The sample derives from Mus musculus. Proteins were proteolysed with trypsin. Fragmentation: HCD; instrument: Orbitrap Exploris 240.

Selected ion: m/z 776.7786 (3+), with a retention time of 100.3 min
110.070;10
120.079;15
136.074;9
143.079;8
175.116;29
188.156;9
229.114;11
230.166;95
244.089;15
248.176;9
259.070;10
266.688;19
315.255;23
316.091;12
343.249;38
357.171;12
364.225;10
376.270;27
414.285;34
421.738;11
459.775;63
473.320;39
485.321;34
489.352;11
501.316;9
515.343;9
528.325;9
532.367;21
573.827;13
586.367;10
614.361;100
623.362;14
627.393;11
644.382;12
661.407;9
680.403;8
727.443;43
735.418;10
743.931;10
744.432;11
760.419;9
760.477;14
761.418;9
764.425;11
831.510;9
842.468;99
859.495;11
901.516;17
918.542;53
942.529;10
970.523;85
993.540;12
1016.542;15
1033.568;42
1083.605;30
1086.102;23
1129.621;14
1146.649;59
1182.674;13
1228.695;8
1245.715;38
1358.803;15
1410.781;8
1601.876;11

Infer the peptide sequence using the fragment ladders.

Precursor: m/z 776.7786; charge: 3+; neutral mass: 2327.314 Da.

y series, read from the C-terminus, beginning at water plus a proton (19.018):
y1 175.116: +156.098 = R
y2 532.367: +357.251 = K(+229.16)
y3 661.407: +129.040 = E
y4 760.477: +99.070 = V
y5 831.510: +71.033 = A
y6 918.542: +87.032 = S
y7 1033.568: +115.026 = D
y8 1146.649: +113.081 = L/I
y9 1245.715: +99.066 = V
y10 1358.803: +113.088 = L/I
y12 1601.876: +243.073 = tentatively D + Q, or E + N, order unknown
Beyond the last y ion, up to the whole peptide (MH+): 726.45 = a stretch of undetermined residues

Beginning at a proton (1.007), read the b ions from the N-terminus:
b1 343.249: +342.242 = L/I with the terminal +229.16
b2 414.285: +71.036 = A
b3 485.321: +71.036 = A
b4 614.361: +129.040 = E
b5 727.443: +113.082 = L/I
b6 842.468: +115.025 = D
b7 970.523: +128.055 = Q
b8 1083.605: +113.082 = L/I
b9 1182.674: +99.069 = V
b11 1410.781: +228.107 = tentatively D + L/I, or E + V, or M + P, order unknown

Peptide match [TMT6plex]-LAAELDQLVIDSAVEK[TMT6plex]R; calc. mass 2327.347 Da. Note that the steps do not separate L from I.

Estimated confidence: very high
Ions assigned: 143.079 (internal AA), 175.116 (y1), 229.114 (internal LD), 230.166 (cleaved tag), 244.089 (internal DQ), 266.688 (y2^2+), 315.255 (a1), 343.249 (b1), 357.171 (internal LDQ), 414.285 (b2), 459.775 (y6^2+), 485.321 (b3), 515.343 (y2-17), 532.367 (y2), 573.827 (y8^2+), 586.367 (a4), 614.361 (b4), 623.362 (y9^2+), 644.382 (y3-17), 661.407 (y3), 727.443 (b5), 735.418 (y11-17^2+), 743.931 (y11^2+), 744.432 (y11^2+ iso1), 760.477 (y4), 831.510 (y5), 842.468 (b6), 901.516 (y6-17), 918.542 (y6), 942.529 (a7), 970.523 (b7), 993.540 (y16^2+), 1016.542 (y7-17), 1033.568 (y7), 1083.605 (b8), 1129.621 (y8-17), 1146.649 (y8), 1182.674 (b9), 1228.695 (y9-17), 1245.715 (y9), 1358.803 (y10), 1410.781 (b11), 1601.876 (y12)